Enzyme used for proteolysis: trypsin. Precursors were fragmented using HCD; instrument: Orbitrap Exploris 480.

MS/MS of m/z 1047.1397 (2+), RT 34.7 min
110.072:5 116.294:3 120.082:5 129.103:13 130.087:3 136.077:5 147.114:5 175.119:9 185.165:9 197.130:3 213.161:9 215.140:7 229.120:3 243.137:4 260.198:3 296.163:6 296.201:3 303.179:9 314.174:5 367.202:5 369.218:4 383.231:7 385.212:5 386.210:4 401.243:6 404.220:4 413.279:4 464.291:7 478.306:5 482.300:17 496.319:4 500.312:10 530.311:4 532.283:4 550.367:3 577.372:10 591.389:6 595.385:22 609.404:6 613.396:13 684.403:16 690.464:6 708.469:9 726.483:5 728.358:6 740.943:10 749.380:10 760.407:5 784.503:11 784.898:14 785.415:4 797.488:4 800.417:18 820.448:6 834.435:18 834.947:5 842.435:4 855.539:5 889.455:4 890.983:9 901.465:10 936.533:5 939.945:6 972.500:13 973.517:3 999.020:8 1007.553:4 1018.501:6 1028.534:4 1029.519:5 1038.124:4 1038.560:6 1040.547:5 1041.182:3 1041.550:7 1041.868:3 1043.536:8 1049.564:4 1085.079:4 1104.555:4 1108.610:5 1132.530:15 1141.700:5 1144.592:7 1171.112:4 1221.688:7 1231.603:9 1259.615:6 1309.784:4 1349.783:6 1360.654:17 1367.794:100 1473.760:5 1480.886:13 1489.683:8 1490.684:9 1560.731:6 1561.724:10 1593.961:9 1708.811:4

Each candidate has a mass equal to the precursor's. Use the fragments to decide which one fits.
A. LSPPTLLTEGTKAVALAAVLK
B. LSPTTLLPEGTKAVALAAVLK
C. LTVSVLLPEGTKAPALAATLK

The answer is C. b and y ions that find a matching peak: 2 for A, 4 for B and 17 for C.

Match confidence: 99%
Assignments:
* 129.103 = y1-H2O
* 130.087 = y1-NH3
* 147.114 = y1
* 197.130 = b2-H2O
* 215.140 = b2
* 260.198 = y2
* 296.201 = b3-H2O
* 383.231 = b4-H2O
* 401.243 = b4
* 413.279 = int(SVLL)
* 482.300 = b5-H2O
* 500.312 = b5
* 595.385 = b6-H2O
* 613.396 = b6
* 684.403 = y14^2+
* 708.469 = b7-H2O
* 726.483 = b7
* 740.943 = y15^2+
* 784.503 = y8
* 797.488 = y16^2+
* 855.539 = y9
* 1038.124 = precursor-H2O^2+
* 1141.700 = y12
* 1309.784 = b13
* 1349.783 = y14-H2O
* 1367.794 = y14
* 1480.886 = y15
* 1593.961 = y16
Probable second peptide in the scan: LVEQEKDAREALDAVLTDTAATPEAVEQK, charge 3, m/z 1047.54; its peaks: b2 213.161, y3 404.220, y7 800.417, b7 842.435, y8 901.465, y9 972.500, y11 1144.592, y12 1259.615, y14 1473.760